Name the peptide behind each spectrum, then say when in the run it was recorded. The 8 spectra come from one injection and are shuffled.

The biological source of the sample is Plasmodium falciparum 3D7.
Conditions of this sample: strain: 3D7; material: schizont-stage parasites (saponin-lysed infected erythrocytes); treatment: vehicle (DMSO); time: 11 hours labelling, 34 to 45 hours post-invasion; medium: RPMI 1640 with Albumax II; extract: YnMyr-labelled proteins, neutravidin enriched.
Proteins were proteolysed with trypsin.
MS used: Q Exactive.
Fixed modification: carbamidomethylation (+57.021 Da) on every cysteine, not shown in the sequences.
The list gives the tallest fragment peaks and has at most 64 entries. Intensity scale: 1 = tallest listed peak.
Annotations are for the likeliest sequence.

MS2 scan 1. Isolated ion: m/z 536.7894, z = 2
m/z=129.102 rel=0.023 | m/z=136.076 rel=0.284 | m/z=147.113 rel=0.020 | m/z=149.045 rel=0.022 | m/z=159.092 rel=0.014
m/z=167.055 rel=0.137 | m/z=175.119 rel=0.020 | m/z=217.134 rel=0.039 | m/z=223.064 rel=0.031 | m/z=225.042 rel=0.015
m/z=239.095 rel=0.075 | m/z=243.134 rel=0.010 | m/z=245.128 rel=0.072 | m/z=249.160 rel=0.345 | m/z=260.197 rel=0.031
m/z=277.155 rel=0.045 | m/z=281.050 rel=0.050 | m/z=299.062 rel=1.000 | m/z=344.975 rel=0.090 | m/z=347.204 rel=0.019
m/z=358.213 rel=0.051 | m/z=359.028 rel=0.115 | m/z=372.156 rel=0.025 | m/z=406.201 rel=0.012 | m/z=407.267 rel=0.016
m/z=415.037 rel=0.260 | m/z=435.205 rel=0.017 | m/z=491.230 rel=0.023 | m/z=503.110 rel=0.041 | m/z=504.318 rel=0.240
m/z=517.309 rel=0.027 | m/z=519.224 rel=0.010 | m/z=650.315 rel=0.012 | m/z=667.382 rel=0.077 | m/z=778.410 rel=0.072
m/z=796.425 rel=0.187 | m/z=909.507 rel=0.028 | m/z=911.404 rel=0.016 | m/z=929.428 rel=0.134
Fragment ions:
y1+ +K 147.113
y2+ +L 260.197
y3+ +F 407.267
y4+ +P 504.318
y5+ +Y 667.382
y6+ +E 796.425
y7+ +I 909.507
b2+ +YI 277.155
b3+ +E 406.201
y1-H2O+ 129.102
y6-H2O+ 778.410
a2+ 249.160
int PFL 358.213
imm. Y 136.076
Peptide candidates:
* YIEYPFLK 99%
Retention time: 61.4 min

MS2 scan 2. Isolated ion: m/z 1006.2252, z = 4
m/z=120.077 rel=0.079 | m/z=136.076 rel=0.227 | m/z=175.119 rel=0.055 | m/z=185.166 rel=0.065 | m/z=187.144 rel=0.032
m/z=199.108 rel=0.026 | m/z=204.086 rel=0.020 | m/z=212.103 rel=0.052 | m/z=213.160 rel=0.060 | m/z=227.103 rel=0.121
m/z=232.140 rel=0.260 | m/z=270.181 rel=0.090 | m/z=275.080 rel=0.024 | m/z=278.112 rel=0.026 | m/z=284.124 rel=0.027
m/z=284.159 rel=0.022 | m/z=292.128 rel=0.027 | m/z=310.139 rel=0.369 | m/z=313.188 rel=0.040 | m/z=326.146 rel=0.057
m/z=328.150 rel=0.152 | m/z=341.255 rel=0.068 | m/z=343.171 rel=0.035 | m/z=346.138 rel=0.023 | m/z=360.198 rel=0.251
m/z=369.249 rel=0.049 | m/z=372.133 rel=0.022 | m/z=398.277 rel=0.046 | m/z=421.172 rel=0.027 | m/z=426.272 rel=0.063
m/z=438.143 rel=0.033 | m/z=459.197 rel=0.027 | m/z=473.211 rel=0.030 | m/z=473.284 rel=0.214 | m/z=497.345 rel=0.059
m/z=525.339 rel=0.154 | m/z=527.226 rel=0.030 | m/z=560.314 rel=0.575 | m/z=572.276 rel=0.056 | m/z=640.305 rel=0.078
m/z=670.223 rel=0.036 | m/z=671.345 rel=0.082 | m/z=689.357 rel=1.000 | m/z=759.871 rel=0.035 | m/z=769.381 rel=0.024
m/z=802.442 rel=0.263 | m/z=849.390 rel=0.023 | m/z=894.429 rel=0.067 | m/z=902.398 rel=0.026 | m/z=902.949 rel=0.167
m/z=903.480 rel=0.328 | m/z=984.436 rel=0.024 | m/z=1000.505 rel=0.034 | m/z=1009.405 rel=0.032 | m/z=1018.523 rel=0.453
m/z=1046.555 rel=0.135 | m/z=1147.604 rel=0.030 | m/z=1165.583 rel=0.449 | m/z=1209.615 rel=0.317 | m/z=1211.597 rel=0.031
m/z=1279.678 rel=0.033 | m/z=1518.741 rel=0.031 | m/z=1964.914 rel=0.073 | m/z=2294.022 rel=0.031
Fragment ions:
y1+ +R 175.119
y2+ +G 232.140
y3+ +Q 360.198
y4+ +L 473.284
y5+ +S 560.314
y6+ +E 689.357
y7+ +I 802.442
y8+ +T 903.480
y9+ +D 1018.523
y10+ +F 1165.583
y16++ 902.949
y17+ +C 1964.914
b2+ +VL 213.160
b3+ +G 270.181
b4+ +V 369.249
b5+ +G 426.272
b6+ +V 525.339
b10+ 1046.555
b11+ +Y 1209.615
y3-NH3+ 343.171
y6-H2O+ 671.345
y9-H2O+ 1000.505
y16-NH3++ 894.429
b14-H2O+ 1518.741
a2+ 185.166
a4+ 341.255
a5+ 398.277
a6+ 497.345
int PE-CO 199.108
int PN 212.103
int PE 227.103
int NC 275.080
int YN 278.112
int YQ 292.128
int PET-H2O 310.139
int GVGV 313.188
int PNN 326.146
int PET 328.150
int NCP 372.133
int YQE 421.172
int YNC 438.143
int PETML 572.276
int PNNSNL 640.305
imm. Y 136.076
Peptide candidates:
* VLGVGVTYQEYPETMLYNCPNNSNLFDTIESLQGR 99%
Retention time: 98.8 min

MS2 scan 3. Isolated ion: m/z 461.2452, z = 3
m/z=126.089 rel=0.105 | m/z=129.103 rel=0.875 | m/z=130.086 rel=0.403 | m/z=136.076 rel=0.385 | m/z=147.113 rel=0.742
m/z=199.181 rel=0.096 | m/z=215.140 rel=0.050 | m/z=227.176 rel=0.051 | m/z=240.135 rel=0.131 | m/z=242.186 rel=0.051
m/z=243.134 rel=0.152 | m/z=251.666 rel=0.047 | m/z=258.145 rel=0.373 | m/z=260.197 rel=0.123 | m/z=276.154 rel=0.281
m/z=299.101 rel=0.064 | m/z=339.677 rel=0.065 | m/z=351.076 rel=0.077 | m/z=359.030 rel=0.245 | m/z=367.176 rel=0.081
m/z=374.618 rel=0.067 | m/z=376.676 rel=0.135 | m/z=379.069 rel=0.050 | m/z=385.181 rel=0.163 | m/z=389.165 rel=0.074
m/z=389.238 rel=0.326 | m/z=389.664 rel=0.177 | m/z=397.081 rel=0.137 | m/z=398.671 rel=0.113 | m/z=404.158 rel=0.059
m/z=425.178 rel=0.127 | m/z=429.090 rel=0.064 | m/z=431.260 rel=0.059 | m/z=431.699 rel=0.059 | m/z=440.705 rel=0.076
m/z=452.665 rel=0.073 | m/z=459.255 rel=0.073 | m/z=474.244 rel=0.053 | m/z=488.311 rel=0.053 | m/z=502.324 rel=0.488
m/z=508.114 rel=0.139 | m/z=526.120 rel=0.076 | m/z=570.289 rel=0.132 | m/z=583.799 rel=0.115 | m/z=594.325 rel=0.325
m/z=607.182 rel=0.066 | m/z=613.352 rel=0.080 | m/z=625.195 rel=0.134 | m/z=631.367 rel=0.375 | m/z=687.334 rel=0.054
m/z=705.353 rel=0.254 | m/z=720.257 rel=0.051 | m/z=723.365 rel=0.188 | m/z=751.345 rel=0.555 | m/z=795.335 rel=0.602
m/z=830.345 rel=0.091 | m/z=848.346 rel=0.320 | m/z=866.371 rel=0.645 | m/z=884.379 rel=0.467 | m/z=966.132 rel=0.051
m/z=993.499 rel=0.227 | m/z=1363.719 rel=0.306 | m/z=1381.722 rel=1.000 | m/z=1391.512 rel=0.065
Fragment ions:
y1+ +K 147.113
y2+ +E 276.154
y3+ +L 389.238
y4+ +L 502.324
y4++ 251.666
y5+ +E 631.367
y9++ 583.799
b4+ 459.255
b7++ +YEE 440.705
b8+ +L 993.499
y1-H2O+ 129.103
y1-NH3+ 130.086
y2-H2O+ 258.145
y5-H2O+ 613.352
b6-H2O++ 367.176
b7-H2O++ 431.699
a4+ 431.260
precursor+ 1381.722
imm. Y 136.076
Peptide candidates:
* SKKDYEELLEK 99%
Retention time: 28.5 min

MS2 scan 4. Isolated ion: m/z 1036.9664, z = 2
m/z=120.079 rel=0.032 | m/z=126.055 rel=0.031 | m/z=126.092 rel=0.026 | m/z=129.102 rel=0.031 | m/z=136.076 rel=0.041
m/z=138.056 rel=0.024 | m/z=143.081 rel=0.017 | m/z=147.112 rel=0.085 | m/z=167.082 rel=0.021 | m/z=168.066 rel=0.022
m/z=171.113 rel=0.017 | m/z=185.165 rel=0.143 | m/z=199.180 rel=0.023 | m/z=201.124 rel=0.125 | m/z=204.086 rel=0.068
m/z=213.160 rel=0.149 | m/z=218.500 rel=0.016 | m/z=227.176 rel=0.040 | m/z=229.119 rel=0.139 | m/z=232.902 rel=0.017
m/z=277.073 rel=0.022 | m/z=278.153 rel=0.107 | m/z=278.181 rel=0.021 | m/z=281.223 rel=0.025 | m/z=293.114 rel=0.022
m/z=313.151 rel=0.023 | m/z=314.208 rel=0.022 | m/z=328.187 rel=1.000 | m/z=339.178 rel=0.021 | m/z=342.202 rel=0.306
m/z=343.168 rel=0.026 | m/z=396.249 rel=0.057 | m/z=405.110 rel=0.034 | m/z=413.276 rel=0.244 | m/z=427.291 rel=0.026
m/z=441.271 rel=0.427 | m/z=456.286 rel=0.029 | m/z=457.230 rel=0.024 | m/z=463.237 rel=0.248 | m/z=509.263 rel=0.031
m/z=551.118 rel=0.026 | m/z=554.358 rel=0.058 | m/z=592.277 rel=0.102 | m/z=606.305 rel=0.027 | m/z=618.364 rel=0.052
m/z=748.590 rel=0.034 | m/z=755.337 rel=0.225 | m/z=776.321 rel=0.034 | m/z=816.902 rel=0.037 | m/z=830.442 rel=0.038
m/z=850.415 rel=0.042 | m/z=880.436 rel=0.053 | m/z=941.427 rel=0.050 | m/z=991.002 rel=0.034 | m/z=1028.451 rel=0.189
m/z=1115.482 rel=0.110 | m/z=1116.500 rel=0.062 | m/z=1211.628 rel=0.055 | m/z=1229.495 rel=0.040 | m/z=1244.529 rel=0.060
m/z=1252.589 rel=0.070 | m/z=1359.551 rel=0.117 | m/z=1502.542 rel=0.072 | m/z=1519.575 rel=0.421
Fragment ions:
y1+ +K 147.112
y2+ +M 278.153
y4+ +GQ 463.237
y5+ +E 592.277
y6+ +Y 755.337
y7+ +W 941.427
y8+ +S 1028.451
y9+ +S 1115.482
y10+ +E 1244.529
y11+ +D 1359.551
y12+ +C 1519.575
b2+ +VL 213.160
b3+ +D 328.187
b4+ +L 441.271
b5+ +I 554.358
y1-H2O+ 129.102
y12-NH3+ 1502.542
a2+ 185.165
a4+ 413.276
int LI-CO 199.180
int LD-CO 201.124
int LI 227.176
int LD 229.119
int YE 293.114
int LDL 342.202
int CDE 405.110
imm. Y 136.076
Peptide candidates:
* VLDLICDESSWYEGQMK 99%
Retention time: 78.8 min

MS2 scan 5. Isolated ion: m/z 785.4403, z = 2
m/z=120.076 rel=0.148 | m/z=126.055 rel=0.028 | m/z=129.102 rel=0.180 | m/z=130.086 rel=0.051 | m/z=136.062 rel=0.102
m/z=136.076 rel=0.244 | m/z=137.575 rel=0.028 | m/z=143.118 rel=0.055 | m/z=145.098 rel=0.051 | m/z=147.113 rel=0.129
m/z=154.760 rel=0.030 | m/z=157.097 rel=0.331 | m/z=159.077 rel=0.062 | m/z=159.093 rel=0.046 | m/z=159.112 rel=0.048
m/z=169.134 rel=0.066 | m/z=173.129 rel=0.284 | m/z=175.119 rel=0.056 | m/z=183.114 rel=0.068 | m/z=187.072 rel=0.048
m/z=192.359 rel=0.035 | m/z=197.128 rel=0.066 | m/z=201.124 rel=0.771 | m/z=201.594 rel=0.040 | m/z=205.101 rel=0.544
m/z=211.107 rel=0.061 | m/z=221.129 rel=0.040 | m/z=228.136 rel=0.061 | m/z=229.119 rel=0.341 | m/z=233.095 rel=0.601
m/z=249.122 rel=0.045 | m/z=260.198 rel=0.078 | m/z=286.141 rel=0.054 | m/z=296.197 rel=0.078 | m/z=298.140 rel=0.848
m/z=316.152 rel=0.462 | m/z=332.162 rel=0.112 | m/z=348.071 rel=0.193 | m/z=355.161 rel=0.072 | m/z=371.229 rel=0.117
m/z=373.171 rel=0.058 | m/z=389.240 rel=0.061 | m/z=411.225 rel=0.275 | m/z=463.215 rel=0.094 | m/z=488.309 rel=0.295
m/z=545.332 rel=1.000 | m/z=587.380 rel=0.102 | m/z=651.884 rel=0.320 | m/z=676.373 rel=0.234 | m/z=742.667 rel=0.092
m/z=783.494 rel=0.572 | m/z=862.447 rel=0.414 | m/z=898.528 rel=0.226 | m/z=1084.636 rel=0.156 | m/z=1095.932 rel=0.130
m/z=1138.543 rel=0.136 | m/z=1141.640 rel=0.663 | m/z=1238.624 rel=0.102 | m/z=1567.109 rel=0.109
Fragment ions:
y1+ +K 147.113
y2+ +L 260.198
y3+ +E 389.240
y4+ +V 488.309
y5+ +V 587.380
y7+ +PV 783.494
y8+ +D 898.528
y10+ +SV 1084.636
y11+ +G 1141.640
b2+ +DL 229.119
b3+ +S 316.152
y1-H2O+ 129.102
y1-NH3+ 130.086
y3-H2O+ 371.229
b2-H2O+ 211.107
b3-H2O+ 298.140
b4-H2O+ 411.225
a2+ 201.124
int PV-CO 169.134
int PV 197.128
int PVV 296.197
Peptide candidates:
* DLSIGSVDPVVVELK 99%
Likely interfering peptide: TMVTFQWMPSTIK/2 at m/z 785.39, with b2+ 233.095, b3+ 332.162, y5+ 545.332, y6+ 676.373, y7+ 862.447, y10+ 1238.624
Retention time: 79.6 min

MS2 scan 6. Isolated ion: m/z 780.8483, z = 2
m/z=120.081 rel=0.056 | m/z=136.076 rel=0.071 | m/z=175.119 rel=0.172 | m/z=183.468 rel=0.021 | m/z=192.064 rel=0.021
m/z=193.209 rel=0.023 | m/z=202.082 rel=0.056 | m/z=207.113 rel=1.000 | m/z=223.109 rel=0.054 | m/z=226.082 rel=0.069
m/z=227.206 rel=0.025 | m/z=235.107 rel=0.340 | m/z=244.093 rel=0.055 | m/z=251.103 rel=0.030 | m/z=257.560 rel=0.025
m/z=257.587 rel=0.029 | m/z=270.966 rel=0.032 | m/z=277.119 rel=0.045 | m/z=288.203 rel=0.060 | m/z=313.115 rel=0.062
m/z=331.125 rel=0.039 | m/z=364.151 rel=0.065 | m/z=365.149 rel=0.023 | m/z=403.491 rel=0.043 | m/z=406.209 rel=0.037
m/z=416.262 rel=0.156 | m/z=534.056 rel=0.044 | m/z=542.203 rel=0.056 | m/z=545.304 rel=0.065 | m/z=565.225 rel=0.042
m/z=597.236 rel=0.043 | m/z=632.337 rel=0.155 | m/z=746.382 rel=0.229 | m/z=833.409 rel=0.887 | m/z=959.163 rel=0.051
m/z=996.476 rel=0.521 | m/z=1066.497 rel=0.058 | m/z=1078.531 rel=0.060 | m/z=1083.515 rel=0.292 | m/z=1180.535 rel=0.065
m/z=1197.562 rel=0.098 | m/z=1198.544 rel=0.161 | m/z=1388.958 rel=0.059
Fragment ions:
y1+ +R 175.119
y2+ +I 288.203
y3+ +Q 416.262
y4+ +E 545.304
y5+ +S 632.337
y6+ +N 746.382
y7+ +S 833.409
y8+ +Y 996.476
y9+ +S 1083.515
y10+ +N 1197.562
b2+ +SF 235.107
b3+ +E 364.151
b5+ +NS 565.225
y9-NH3+ 1066.497
y10-NH3+ 1180.535
a2+ 207.113
int NS 202.082
int SY-CO 223.109
int EN-H2O 226.082
int EN 244.093
int SY 251.103
int FE 277.119
int ENS-H2O 313.115
int ENS 331.125
int NSY 365.149
imm. F 120.081
imm. Y 136.076
Peptide candidates:
* SFENSYSNSEQIR 99%
Retention time: 34.9 min

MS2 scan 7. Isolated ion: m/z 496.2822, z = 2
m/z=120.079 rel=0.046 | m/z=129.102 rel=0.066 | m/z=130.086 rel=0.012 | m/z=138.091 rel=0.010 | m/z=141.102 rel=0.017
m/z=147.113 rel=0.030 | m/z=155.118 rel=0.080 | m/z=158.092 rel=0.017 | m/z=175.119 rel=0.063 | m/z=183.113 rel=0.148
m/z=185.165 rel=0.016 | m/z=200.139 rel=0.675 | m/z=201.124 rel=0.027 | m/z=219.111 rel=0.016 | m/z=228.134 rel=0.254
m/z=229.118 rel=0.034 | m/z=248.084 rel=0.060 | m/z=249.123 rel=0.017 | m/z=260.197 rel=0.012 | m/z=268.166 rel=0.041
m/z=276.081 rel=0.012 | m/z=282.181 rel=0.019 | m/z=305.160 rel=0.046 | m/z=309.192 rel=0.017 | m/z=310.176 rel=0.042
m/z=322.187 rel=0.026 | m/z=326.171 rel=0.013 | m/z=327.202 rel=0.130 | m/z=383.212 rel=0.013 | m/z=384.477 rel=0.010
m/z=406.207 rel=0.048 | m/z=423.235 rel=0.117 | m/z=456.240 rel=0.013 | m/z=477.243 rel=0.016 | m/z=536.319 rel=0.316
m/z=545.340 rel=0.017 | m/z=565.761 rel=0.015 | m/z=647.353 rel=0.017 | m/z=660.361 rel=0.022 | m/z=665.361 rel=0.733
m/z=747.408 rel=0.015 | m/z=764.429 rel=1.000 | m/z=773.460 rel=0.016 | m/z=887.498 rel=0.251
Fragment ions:
y1+ +R 175.119
y2+ +F 322.187
y3+ +T 423.235
y4+ +I 536.319
y5+ +E 665.361
y6+ +V 764.429
b2+ +NL 228.134
b3+ +V 327.202
b4+ +E 456.240
y1-NH3+ 158.092
y2-NH3+ 305.160
y3-NH3+ 406.207
y5-H2O+ 647.353
y6-NH3+ 747.408
b3-H2O+ 309.192
b3-NH3+ 310.176
a2+ 200.139
int VE-CO 201.124
int VE 229.118
int TF 249.123
imm. F 120.079
Peptide candidates:
* NLVEITFR 99%
Retention time: 57.5 min

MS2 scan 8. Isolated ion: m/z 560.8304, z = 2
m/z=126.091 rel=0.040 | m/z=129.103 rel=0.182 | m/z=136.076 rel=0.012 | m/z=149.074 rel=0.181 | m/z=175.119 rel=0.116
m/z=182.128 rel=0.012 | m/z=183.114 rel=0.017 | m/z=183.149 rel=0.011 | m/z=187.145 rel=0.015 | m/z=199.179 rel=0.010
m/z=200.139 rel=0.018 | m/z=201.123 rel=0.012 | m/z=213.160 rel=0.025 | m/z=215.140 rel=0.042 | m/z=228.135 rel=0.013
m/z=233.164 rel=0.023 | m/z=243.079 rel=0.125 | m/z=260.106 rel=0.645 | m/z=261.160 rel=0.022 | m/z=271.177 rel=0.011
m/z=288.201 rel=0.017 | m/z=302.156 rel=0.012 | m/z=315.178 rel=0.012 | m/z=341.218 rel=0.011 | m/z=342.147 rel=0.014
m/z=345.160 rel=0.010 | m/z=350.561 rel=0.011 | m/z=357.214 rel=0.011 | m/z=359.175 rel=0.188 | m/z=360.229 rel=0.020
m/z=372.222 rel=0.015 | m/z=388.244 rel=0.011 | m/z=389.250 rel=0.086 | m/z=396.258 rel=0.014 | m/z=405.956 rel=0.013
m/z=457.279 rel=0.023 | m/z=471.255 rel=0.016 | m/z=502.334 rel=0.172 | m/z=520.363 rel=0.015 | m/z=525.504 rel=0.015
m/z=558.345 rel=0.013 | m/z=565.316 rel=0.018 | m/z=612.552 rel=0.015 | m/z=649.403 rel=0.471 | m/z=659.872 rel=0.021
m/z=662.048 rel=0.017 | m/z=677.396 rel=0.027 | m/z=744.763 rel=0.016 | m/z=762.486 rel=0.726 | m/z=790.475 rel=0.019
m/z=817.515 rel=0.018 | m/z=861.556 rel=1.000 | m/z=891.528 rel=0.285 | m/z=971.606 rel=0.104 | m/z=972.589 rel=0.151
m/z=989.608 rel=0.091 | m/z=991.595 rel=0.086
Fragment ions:
y1+ +R 175.119
y2+ +L 288.201
y3+ +T 389.250
y4+ +I 502.334
y5+ +F 649.403
y6+ +L 762.486
y7+ +V 861.556
y8+ +Q 989.608
b2+ +MQ 260.106
b3+ +V 359.175
y2-NH3+ 271.177
y3-NH3+ 372.222
y8-H2O+ 971.606
y8-NH3+ 972.589
b2-NH3+ 243.079
b3-NH3+ 342.147
int IT-CO 187.145
int QV-CO 200.139
int VL 213.160
int IT 215.140
int QV 228.135
int LF-CO 233.164
int LF 261.160
int QVL 341.218
int VLF 360.229
Peptide candidates:
* MQVLFITLR 99%
Retention time: 82.5 min